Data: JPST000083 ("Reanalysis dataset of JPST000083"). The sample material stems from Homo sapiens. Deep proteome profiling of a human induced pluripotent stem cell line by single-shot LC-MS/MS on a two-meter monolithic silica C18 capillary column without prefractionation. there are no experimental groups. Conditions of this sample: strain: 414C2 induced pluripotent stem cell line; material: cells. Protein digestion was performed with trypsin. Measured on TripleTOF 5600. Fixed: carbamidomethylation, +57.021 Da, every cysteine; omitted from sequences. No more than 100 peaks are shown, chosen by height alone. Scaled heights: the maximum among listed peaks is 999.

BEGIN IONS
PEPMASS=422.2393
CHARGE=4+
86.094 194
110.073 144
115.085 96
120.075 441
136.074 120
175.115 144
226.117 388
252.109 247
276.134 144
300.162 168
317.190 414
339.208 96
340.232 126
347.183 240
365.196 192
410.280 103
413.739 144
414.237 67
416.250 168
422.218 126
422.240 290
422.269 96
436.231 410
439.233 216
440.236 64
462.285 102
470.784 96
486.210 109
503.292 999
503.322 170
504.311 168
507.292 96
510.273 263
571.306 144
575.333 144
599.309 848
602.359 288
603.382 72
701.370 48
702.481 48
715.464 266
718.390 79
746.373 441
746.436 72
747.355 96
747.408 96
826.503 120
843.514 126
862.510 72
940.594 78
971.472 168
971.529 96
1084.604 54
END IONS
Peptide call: HNIAYFPQIVSVAAR (confidence 99%)
Formula: C78H120N22O20 | Monoisotopic mass: 1684.9049 Da | Mass error: +13.7 ppm | Bond coverage: 9 of 14 | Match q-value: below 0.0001 | Protein match: Isochorismatase domain-containing protein 2 (ISOC2, Q96AB3) | Residues: 29-43 | Organism: Homo sapiens
Fragment annotation: 317.190 is y(3), 503.292 is y(5), 602.359 is y(6), 843.514 is y(8), 470.784 is y(9)++, 252.109 is b(2), 365.196 is b(3), 436.231 is b(4), 746.373 is b(6), 971.472 is b(8), 300.162 is y(3)-NH3, 413.739 is y(8)-NH3++, 347.183 is b(3)-H2O, 747.408 is b(14)-H2O++, 226.117 is int(PQ), 86.094 is immonium L/I, 110.073 is immonium H, 136.074 is immonium Y, 414.237 is y(8)-NH3++ isotope